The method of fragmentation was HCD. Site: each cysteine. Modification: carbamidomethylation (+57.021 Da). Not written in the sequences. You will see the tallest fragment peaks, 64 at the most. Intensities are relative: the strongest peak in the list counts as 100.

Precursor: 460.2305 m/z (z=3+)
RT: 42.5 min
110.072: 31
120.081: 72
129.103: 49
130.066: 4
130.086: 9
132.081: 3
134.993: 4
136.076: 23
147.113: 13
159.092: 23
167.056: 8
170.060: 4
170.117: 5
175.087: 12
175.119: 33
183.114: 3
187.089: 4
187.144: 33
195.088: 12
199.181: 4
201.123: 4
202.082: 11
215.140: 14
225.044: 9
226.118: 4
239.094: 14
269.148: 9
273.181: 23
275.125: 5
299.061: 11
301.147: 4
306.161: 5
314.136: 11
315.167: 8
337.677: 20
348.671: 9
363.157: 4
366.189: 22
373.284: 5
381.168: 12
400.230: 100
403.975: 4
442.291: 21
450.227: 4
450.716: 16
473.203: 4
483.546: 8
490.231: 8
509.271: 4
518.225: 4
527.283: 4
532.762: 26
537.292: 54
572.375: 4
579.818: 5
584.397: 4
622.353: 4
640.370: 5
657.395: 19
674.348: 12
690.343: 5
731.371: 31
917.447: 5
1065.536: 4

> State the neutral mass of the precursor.
1377.670 Da, which is the difference m/z − 1.00728 multiplied by 3.

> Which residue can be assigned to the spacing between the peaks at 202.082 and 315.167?
The match is leucine or isoleucine (L/I): gap 113.085, residue mass 113.084.

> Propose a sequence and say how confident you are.
SNLFWGHHPQR
Reliability: 0.99
Alternative assignments: none

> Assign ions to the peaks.
175.119 (y1); 400.230 (y3); 537.292 (y4); 269.148 (y4++); 674.348 (y5); 337.677 (y5++); 731.371 (y6); 366.189 (y6++); 917.447 (y7); 532.762 (y8++); 202.082 (b2); 315.167 (b3); 490.231 (b8++); 450.716 (y7-NH3++); 195.088 (int(GH)); 226.118 (int(PQ)); 275.125 (int(HH)); 381.168 (int(WGH)); 518.225 (int(WGHH)); 110.072 (H immonium); 120.081 (F immonium); 159.092 (W immonium)

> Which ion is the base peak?
m/z 400.230 represents y3, namely the last 3 residues (PQR), charge 1+.

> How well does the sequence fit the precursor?
Compared with the calculated m/z (460.2303), the error amounts to +0.4 ppm.